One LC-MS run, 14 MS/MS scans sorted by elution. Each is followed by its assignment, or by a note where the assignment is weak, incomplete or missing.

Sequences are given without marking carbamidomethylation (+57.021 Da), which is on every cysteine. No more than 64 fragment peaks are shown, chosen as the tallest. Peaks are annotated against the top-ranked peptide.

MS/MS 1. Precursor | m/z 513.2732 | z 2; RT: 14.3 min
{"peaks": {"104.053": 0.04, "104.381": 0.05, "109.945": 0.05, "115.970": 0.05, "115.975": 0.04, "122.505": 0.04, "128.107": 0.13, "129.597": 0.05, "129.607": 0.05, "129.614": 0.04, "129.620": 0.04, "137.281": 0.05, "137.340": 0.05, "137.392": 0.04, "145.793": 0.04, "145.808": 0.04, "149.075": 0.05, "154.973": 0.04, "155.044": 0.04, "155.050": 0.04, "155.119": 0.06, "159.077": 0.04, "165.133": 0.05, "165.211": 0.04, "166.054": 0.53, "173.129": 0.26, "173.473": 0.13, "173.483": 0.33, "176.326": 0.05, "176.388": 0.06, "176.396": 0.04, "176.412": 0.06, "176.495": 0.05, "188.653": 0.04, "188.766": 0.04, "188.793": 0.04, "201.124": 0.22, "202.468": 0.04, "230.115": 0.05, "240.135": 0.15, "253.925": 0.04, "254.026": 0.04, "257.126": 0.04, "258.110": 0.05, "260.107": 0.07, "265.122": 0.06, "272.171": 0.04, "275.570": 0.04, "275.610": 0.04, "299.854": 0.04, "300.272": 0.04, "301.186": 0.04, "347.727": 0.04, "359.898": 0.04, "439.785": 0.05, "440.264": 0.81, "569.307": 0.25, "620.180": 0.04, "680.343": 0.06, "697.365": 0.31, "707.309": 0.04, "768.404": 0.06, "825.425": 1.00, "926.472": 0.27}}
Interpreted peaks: y2 +PR = 272.17, y4 +PA = 440.26, y5 +E = 569.31, y6 +Q = 697.37, y7 +A = 768.40, y8 +G = 825.43, y9 +T = 926.47, b2 +VT = 201.12, y6-NH3 = 680.34, b3-H2O = 240.14, a2 = 173.13, internal TG = 159.08, internal TGA = 230.12, internal GAQ = 257.13, internal QE = 258.11
Best match: VTGAQEPAPR (99%)
Theoretical neutral mass: 1024.5302 Da | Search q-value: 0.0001 | Protein match: Phosphate regulon transcriptional regulatory protein PhoB (phoB, Q72D47)

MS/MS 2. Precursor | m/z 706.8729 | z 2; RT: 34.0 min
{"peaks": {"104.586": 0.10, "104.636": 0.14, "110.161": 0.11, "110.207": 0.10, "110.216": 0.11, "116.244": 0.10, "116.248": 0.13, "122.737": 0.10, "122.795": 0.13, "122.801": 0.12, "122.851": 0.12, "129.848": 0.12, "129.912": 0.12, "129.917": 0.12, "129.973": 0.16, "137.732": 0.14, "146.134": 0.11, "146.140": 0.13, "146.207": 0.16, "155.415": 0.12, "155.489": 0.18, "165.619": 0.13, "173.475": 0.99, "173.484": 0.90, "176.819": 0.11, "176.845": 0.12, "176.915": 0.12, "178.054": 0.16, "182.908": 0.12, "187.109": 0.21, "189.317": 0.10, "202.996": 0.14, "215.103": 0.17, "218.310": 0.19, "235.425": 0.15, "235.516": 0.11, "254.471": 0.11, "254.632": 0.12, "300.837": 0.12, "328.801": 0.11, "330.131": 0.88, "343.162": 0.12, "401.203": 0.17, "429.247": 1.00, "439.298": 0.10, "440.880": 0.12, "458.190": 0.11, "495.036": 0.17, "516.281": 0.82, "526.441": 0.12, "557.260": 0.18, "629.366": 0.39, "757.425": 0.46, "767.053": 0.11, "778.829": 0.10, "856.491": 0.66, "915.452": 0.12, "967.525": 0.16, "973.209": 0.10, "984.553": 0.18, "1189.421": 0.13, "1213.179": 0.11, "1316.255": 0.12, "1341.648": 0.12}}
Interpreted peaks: y4 = 429.25, y5 +S = 516.28, y6 +I = 629.37, y7 +Q = 757.43, y8 +V = 856.49, y9 +Q = 984.55, b2 +VD = 215.10, b3 +D = 330.13, b5 +VQ = 557.26, y9-NH3 = 967.53, a2 = 187.11, internal DVQ = 343.16, internal DDVQ = 458.19
Best match: VDDVQVQISPQGK (99%)
Theoretical neutral mass: 1411.7307 Da | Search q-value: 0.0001 | Protein match: Conserved domain protein (DVU_2945, Q727B0)

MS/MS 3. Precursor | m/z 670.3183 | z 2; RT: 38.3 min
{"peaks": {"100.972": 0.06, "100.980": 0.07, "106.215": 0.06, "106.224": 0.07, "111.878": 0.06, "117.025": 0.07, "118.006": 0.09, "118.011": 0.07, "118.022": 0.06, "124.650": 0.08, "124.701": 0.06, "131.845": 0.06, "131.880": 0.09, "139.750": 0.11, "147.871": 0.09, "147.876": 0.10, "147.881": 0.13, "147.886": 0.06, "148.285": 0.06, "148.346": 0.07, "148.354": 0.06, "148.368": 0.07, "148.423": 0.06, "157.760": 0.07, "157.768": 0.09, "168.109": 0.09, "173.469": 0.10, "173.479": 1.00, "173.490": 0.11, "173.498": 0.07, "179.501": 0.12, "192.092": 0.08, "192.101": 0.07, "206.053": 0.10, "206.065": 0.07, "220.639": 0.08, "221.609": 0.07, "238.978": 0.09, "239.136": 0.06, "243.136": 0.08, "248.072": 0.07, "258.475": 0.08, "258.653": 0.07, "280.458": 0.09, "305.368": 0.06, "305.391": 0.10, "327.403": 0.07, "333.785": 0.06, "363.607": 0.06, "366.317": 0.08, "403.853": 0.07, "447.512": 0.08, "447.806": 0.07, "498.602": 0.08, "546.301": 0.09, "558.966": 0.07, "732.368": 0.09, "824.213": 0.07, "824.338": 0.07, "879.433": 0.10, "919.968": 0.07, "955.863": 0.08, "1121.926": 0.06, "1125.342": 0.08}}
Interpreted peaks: y5 = 546.30, y7 +AD = 732.37, y8 +F = 879.43, b2 +LE = 243.14
Best match: LEAM[Oxidation]FADGTVNR (90%)
Theoretical neutral mass: 1338.6238 Da | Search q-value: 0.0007 | Protein match: Small ribosomal subunit protein uS2 (rpsB, Q72DQ5)

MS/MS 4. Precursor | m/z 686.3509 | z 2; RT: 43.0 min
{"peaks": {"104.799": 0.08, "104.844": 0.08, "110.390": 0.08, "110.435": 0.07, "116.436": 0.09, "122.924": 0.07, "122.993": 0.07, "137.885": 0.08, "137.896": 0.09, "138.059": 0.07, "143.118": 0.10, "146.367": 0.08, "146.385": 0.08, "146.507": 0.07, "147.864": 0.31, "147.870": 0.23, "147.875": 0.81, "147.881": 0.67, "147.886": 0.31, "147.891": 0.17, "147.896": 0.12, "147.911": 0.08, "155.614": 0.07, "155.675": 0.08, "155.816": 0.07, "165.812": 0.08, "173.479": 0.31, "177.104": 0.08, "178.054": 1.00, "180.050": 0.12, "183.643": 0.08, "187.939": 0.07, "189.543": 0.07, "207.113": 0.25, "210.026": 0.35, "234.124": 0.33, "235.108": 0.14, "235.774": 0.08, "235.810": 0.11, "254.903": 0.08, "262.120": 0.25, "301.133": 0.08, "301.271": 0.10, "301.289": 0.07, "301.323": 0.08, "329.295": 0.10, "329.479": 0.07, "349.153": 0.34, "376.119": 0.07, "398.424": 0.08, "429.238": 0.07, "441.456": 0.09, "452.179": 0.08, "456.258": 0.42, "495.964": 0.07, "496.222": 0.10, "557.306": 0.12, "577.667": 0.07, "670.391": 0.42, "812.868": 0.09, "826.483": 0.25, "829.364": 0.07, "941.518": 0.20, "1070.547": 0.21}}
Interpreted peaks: y4 = 456.26, y5 +T = 557.31, y6 +I = 670.39, y8 +GV = 826.48, y9 +D = 941.52, y10 +E = 1070.55, a2 = 143.12
Best match: AVMEDGVITPPSR (99%)
Theoretical neutral mass: 1370.6864 Da | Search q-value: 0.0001 | Protein match: pre-crRNA processing endonuclease (DVUA0130, Q72WF9)

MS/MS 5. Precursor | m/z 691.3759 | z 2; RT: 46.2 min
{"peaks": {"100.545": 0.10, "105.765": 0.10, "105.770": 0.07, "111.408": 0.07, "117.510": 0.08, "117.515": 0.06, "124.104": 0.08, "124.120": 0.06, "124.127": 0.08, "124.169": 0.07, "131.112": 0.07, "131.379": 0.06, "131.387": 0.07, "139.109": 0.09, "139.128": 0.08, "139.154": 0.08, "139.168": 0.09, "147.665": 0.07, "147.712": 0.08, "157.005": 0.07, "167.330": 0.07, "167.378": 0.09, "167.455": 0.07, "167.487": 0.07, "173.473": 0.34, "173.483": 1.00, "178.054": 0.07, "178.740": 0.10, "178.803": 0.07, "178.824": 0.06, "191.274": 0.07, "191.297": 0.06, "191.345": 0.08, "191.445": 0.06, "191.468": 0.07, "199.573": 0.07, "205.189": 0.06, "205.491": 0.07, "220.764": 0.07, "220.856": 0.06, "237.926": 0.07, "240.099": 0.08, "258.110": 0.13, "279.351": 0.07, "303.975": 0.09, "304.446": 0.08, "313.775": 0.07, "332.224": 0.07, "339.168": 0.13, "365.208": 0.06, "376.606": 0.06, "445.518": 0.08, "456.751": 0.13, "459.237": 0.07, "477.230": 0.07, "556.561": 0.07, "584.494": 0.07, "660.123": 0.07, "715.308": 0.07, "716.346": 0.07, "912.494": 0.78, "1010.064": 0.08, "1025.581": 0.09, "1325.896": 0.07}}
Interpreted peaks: y8 = 912.49, y8^2+ = 456.75, y9 +L = 1025.58, b2 +EQ = 258.11, b2-H2O = 240.10, b3-H2O = 339.17
Best match: EQVLPEAQQIAR (90%)
Theoretical neutral mass: 1380.7361 Da | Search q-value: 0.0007 | Protein match: Trigger factor (tig, Q72CE9)

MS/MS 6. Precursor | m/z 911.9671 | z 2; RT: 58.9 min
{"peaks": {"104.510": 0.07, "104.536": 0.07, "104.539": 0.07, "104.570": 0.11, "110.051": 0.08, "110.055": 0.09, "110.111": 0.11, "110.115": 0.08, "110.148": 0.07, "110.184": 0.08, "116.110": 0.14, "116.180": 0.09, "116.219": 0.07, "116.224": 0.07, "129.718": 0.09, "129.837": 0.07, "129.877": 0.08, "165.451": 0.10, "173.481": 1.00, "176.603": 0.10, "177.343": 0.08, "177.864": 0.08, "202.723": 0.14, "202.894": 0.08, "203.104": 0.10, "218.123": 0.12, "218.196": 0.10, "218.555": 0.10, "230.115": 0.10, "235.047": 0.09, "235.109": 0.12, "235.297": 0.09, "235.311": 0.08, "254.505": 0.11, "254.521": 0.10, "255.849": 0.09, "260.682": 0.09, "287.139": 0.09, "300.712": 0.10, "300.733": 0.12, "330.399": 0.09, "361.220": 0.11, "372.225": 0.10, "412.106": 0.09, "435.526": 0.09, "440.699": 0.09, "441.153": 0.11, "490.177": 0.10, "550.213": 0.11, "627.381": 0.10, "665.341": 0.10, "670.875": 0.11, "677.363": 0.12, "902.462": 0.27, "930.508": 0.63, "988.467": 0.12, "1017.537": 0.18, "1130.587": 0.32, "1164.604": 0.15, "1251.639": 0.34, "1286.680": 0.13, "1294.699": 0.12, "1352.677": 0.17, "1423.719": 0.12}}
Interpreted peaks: y7 = 677.36, y10 +PGV = 930.51, y11 +S = 1017.54, y12 +F = 1164.60, y13 +S = 1251.64, y14 +T = 1352.68, y15 +A = 1423.72, b2 +TQ = 230.12, b3 +G = 287.14
Best match: TQGLATSFSPGVTGTVSGR (99%)
Theoretical neutral mass: 1821.9221 Da | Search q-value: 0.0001 | Protein match: Type 3 secretion system secretin (sctC, Q72WH7)

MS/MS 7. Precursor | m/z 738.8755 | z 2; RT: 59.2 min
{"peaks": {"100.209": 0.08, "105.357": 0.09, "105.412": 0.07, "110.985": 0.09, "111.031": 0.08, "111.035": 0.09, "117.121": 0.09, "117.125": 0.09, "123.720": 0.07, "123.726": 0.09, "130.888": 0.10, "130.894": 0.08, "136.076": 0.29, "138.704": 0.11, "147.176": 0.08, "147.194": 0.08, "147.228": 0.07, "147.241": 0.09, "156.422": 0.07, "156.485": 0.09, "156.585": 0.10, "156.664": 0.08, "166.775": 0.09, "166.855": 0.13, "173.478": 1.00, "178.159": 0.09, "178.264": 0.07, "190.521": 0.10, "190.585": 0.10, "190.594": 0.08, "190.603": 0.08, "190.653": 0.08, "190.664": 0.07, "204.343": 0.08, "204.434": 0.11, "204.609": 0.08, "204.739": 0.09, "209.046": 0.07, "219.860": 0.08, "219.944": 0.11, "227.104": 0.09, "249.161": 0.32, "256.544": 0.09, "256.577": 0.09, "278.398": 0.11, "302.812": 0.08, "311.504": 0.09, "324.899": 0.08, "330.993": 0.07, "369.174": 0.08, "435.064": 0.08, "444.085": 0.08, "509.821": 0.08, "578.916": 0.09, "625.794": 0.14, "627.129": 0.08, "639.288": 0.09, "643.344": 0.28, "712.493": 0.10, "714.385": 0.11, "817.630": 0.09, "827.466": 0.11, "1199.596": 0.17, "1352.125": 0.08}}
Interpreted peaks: y5 = 639.29, y11^2+ = 625.79
Best match: LIPESQAVDMVM[Oxidation]K (35%) or LIPESQAVDM[Oxidation]VMK (25%) or YLGGEELAPEEIR picked at isotope +1 (20%)

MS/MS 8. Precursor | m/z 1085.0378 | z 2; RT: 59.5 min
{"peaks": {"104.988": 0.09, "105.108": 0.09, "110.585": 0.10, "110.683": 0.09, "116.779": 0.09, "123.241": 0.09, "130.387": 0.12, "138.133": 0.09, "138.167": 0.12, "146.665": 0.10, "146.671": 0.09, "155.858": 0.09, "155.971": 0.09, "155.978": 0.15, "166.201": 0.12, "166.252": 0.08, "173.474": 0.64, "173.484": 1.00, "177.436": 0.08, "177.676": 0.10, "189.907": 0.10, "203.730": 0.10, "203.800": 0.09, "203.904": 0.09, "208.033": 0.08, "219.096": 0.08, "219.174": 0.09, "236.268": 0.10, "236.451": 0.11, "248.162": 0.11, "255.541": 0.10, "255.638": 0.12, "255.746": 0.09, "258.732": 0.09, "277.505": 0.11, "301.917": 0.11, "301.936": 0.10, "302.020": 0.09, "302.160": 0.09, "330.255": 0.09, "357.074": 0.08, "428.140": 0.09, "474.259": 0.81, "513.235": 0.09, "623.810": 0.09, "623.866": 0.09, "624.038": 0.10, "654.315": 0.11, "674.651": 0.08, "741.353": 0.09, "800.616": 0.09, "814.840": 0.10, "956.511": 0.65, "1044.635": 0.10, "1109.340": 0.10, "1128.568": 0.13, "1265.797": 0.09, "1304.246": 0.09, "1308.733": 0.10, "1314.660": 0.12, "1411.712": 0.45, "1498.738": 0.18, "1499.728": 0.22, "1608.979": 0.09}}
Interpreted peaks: y2 +TK = 248.16, y4 +PE = 474.26, y9 = 956.51, y11 +GD = 1128.57, y13 +SV = 1314.66, y14 +P = 1411.71, y15 +S = 1498.74, b5-NH3 = 428.14, b7-NH3 = 654.32
Best match: GDSANLLSPSVGDPNTGIPETK (90%)
Theoretical neutral mass: 2168.0597 Da | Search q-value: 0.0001 | Protein match: Formate dehydrogenase, alpha subunit, selenocysteine-containing (fdnG-2, Q728X0)

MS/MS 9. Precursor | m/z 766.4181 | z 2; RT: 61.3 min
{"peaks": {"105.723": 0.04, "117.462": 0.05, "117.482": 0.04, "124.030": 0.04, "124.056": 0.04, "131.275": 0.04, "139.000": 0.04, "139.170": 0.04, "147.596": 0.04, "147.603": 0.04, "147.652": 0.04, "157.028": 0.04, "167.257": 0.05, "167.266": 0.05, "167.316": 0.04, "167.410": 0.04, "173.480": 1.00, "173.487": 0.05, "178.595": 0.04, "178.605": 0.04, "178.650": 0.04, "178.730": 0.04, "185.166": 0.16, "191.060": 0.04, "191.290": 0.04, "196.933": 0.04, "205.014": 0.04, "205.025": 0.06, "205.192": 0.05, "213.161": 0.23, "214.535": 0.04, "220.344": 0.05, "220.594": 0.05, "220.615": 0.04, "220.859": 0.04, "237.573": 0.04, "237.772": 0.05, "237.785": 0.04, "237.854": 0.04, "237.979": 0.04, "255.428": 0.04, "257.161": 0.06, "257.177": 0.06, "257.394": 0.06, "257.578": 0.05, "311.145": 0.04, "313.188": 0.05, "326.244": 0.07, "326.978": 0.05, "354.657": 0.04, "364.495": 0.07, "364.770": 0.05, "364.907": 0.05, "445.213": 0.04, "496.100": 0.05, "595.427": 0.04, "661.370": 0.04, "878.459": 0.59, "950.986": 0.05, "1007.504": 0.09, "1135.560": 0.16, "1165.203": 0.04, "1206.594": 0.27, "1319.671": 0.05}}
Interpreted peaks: y7 = 878.46, y8 +E = 1007.50, y9 +Q = 1135.56, y10 +A = 1206.59, y11 +I = 1319.67, b2 +VI = 213.16, b3 +I = 326.24, a2 = 185.17, internal IAQ = 313.19
Best match: VIIAQEPCVLYAR (90%)
Theoretical neutral mass: 1530.8228 Da | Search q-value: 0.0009 | Protein match: Indolepyruvate oxidoreductase subunit IorA (DVU_1951, Q72AP1)

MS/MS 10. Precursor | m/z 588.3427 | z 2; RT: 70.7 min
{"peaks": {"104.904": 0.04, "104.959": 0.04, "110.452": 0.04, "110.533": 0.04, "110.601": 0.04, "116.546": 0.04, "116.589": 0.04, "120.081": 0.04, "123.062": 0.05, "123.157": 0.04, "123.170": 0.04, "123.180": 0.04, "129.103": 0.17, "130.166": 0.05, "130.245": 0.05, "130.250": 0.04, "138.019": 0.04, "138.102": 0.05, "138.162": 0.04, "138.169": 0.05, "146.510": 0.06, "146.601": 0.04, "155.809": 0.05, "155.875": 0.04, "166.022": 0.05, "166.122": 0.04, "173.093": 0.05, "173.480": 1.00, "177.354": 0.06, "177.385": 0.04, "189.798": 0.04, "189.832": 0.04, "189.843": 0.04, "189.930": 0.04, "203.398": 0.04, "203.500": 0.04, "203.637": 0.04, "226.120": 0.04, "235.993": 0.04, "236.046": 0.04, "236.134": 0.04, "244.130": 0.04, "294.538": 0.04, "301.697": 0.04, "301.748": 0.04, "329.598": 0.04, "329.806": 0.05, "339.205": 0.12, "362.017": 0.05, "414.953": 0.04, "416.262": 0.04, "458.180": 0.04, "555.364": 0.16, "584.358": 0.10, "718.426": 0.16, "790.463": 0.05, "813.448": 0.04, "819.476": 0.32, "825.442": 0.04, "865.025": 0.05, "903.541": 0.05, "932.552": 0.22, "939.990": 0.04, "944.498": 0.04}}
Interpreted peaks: y5 = 555.36, y6 +Y = 718.43, y7 +T = 819.48, y8 +L = 932.55, b2 +DK = 244.13, b2-H2O = 226.12, b3-H2O = 339.21
Best match: DKLTYAIVPR (90%)
Theoretical neutral mass: 1174.6710 Da | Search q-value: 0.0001 | Protein match: Sulfite reductase, assimilatory-type (DVU_1597, Q05805)

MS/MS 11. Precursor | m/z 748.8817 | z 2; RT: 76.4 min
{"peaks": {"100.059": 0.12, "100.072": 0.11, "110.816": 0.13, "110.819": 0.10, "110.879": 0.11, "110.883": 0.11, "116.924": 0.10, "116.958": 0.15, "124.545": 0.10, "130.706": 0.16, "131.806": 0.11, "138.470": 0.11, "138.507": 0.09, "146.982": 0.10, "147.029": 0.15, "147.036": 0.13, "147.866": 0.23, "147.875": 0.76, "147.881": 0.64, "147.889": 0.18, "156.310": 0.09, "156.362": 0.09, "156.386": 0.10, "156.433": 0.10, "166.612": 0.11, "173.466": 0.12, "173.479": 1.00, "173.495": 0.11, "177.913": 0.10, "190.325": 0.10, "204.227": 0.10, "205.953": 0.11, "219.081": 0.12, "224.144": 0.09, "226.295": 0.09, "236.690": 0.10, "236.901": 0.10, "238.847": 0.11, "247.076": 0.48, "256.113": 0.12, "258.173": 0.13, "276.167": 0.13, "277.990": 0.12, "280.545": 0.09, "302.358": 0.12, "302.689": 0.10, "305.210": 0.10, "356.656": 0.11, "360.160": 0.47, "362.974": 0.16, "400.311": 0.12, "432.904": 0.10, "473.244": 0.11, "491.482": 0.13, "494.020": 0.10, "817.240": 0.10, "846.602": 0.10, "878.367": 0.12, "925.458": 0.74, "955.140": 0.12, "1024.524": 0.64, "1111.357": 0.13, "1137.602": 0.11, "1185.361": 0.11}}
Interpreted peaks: y8 = 925.46, y9 +V = 1024.52, y10 +I = 1137.60, b2 +DM = 247.08, b3 +I = 360.16, b4 +I = 473.24, a2 = 219.08
Best match: DMIIVGGYNVYPR (90%)
Theoretical neutral mass: 1495.7493 Da | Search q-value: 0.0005 | Protein match: Long-chain-fatty-acid--CoA ligase (fadD, Q72C31)

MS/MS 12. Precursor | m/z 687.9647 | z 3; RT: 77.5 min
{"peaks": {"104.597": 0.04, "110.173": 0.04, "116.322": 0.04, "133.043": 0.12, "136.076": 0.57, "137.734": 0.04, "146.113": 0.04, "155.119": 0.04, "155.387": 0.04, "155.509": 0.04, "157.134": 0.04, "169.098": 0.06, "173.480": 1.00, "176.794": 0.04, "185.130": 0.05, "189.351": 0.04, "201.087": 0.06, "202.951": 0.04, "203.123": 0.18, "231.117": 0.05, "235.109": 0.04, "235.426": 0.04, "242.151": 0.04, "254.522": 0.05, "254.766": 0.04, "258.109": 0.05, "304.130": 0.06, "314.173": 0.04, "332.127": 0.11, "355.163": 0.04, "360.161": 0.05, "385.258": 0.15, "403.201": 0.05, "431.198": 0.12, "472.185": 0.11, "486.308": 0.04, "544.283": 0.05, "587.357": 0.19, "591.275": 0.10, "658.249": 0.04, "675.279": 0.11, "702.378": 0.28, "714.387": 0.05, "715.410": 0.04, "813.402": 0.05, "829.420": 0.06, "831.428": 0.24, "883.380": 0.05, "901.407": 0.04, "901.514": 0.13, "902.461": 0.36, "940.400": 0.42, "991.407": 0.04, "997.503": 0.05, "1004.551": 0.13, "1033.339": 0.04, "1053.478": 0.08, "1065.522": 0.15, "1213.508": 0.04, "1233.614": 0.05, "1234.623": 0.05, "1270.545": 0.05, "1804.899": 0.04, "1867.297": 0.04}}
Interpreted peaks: y4 = 591.28, y6 +YE = 883.38, y7 +G = 940.40, y8 +I = 1053.48, y9 +C = 1213.51, y10 +G = 1270.55, b3-NH3 = 332.13, b7-H2O = 675.28, b10-H2O = 991.41, imm. C(cam) = 133.04, imm. Y = 136.08
Best match: QGYGTADVGCIGYECFHK (90%)
Theoretical neutral mass: 2060.8720 Da | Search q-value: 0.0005 | Protein match: Phenylacetate-coenzyme A ligase, putative (DVU_3253, Q726B2)
Looks chimeric with: VMEALVADPAYAEDTTPLR/3 at m/z 688.01, with b2 = 231.12, b3 = 360.16, y3 = 385.26, b4 = 431.20, y4 = 486.31, b5 = 544.28, y5 = 587.36, y6 = 702.38, b7 = 714.39, b8 = 829.42, y7 = 831.43, y8 = 902.46, b10 = 997.50, y9 = 1065.52, y11 = 1233.61

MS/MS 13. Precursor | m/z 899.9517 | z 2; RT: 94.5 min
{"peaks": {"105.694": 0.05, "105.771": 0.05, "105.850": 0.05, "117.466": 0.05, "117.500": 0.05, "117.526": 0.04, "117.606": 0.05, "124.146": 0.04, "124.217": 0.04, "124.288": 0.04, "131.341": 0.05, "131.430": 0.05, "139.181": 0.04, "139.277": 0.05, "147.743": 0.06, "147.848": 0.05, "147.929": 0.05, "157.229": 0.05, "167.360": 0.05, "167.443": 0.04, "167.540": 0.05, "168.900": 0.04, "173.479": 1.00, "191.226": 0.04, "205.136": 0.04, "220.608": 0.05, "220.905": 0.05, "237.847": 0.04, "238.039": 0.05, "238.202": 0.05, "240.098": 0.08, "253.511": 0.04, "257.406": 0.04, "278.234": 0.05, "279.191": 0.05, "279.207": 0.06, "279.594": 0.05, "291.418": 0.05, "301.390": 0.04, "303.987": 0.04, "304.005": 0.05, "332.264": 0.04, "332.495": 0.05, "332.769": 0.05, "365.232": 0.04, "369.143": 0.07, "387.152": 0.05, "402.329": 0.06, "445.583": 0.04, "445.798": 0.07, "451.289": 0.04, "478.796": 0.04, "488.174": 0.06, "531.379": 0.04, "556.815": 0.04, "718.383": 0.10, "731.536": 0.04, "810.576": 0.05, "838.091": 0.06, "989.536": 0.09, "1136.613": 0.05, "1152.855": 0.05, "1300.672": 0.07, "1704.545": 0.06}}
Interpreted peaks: y6 = 718.38, y9 +GTL = 989.54, y10 +F = 1136.61, b3 +EQE = 387.15, b2-H2O = 240.10, b3-H2O = 369.14
Best match: EQEIYFGTLPLMTEK (90%)
Theoretical neutral mass: 1797.8859 Da | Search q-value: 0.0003 | Protein match: DNA-directed RNA polymerase subunit beta (rpoB, Q727C7)

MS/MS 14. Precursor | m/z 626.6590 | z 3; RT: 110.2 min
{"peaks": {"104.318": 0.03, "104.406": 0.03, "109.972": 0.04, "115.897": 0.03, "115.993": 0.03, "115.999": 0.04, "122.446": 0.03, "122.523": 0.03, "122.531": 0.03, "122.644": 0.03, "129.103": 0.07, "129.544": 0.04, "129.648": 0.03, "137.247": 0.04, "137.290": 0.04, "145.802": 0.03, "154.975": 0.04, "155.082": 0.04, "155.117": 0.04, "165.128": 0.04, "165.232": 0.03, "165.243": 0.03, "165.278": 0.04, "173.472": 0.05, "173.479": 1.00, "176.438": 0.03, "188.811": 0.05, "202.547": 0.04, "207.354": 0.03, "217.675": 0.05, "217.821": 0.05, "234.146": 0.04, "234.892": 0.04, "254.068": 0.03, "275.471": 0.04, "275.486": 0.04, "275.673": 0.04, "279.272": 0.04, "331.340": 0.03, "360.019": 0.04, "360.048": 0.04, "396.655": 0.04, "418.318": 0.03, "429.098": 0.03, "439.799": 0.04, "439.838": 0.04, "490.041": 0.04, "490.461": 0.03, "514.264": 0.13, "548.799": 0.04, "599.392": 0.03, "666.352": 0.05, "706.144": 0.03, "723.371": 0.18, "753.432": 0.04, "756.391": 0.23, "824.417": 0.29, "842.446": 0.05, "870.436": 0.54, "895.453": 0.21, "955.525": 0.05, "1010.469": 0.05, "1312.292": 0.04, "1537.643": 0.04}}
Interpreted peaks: y2 +SK = 234.15, y6 = 666.35, y7 +G = 723.37, y8 +T = 824.42, y9 +A = 895.45, b4 = 514.26, b6 +LE = 756.39, b7 +N = 870.44, y1-H2O = 129.10, a7 = 842.45
Best match: RLEDLENIATGFEGVSK (99%)
Theoretical neutral mass: 1876.9531 Da | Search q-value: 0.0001 | Protein match: Ribonuclease Y (rny, Q728D2)

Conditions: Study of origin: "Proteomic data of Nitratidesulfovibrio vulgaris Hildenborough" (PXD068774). Sample: Nitratidesulfovibrio vulgaris str. Hildenborough. Experimental condition: strain: Hildenborough DSM 644; material: whole cell pellet; treatment: no sulfamethoxazole; dose: 0 µM; medium: hydrogen, acetate, sulfate; time: day 31, late stationary phase; extract: tryptic digest of crude extract. enzyme=trypsin. Instrument = Orbitrap Fusion; fragmentation = HCD.